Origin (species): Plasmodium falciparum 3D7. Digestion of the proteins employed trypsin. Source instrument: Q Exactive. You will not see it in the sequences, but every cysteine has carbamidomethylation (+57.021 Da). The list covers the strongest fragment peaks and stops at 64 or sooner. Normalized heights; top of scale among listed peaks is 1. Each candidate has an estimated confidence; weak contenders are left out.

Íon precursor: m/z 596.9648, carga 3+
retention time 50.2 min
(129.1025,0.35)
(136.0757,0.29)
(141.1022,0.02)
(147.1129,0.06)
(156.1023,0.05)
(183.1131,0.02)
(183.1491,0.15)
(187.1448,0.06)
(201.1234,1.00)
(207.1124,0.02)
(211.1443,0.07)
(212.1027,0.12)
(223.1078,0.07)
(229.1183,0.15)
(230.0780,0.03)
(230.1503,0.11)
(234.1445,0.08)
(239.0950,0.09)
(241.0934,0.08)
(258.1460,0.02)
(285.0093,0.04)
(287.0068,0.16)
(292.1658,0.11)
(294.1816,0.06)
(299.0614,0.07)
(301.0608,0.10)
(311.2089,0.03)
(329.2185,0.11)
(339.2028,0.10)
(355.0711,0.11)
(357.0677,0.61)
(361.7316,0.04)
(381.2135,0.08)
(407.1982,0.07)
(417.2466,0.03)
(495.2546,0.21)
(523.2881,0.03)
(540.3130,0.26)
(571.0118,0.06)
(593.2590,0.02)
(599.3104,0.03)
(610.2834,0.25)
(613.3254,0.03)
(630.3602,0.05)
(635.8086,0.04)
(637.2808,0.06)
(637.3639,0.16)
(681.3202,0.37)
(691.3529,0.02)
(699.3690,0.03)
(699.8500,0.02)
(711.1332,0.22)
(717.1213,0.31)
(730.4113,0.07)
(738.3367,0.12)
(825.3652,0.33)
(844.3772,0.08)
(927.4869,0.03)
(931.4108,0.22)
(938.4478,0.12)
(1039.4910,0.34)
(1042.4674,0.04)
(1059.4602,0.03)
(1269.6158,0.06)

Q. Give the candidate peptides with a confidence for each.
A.
1. DIYKPIQSYAN(deam)NFSK (prob. 0.95)

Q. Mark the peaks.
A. 129.1025: y(1)-H2O; 136.0757: imm Y; 147.1129: y(1); 201.1234: a(2); 229.1183: b(2); 234.1445: y(2); 339.2028: internal PIQ; 381.2135: y(3); 495.2546: y(4); 593.2590: y(5)-NH3; 599.3104: b(5)-H2O; 610.2834: y(5); 681.3202: y(6); 699.3690: y(12)++; 730.4113: b(6); 844.3772: y(7); 927.4869: b(8)-H2O; 931.4108: y(8); 1059.4602: y(9); 1269.6158: y(11)